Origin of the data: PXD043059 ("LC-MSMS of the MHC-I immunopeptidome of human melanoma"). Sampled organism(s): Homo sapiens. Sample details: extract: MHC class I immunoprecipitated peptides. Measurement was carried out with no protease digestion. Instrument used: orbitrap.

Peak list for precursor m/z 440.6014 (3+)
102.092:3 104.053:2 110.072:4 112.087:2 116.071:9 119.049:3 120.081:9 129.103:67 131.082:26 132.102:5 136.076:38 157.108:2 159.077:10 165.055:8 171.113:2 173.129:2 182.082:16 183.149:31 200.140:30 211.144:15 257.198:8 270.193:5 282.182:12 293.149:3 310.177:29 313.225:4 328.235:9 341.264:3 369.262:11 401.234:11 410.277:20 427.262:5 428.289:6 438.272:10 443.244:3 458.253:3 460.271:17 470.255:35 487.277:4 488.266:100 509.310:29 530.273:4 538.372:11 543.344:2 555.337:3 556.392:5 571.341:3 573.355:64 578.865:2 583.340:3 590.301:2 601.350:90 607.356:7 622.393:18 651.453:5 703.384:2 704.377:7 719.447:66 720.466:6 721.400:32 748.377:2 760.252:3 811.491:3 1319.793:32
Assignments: 182.082 y1 +Y, 310.177 y2 +K, 438.272 y3 +K, 509.310 y4 +A, 622.393 y5 +I, 719.447 y6 +P, 270.193 b2 +RL, 401.234 b3 +M, 488.266 b4 +S, 601.350 b5 +L, 811.491 b7 +PI, 293.149 y2-NH3, 470.255 b4-H2O, 583.340 b5-H2O, 460.271 a4, 573.355 a5, 1319.793 precursor, 183.149 internal LP-CO, 200.140 internal AK, 211.144 internal LP, 257.198 internal KK, 282.182 internal PIA, 313.225 internal IAK, 328.235 internal AKK, 410.277 internal PIAK, 538.372 internal PIAKK, 104.053 M immonium, 112.087 R-NH3 immonium, 136.076 Y immonium
Candidates: {"RLMSLPIAKKY": 0.99}
Formula: C61H106N16O14S; Calculated mass: 1318.7795 Da; Mass error: +2.2 ppm; Explained intensity: 72%; Protein: Bombesin receptor-activated protein C6orf89 (C6orf89, Q6UWU4); Protein positions: 105-115; Species: Homo sapiens